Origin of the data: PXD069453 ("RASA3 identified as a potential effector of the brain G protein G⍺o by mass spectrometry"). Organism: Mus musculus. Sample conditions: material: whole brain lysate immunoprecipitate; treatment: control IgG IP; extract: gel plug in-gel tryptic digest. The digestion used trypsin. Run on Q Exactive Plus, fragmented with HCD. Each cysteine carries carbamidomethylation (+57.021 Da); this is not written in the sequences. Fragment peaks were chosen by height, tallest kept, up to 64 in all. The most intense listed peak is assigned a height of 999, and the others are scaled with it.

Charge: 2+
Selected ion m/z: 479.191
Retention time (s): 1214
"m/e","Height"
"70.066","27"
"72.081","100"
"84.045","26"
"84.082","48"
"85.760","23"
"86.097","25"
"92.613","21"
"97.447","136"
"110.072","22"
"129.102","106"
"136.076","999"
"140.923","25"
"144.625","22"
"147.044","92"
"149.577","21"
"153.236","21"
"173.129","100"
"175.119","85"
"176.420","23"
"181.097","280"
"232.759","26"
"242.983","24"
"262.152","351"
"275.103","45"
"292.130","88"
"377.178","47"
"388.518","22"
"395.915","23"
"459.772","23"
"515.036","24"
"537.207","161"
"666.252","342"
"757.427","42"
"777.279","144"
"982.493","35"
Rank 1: YQECDSR
Reliability: confident
Modified residues: only the fixed ones
Calculated monoisotopic mass: 956.3658 Da
Share of listed intensity explained: 64%
Backbone bonds with an ion: 5 of 6
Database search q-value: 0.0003
Marked peaks: 84.05 (imm E-H2O), 136.08 (imm Y), 175.12 (y1+), 262.15 (y2+), 275.10 (b2-NH3+), 292.13 (b2+), 377.18 (y3+), 537.21 (y4+), 666.25 (y5+), 777.28 (y6-NH3+)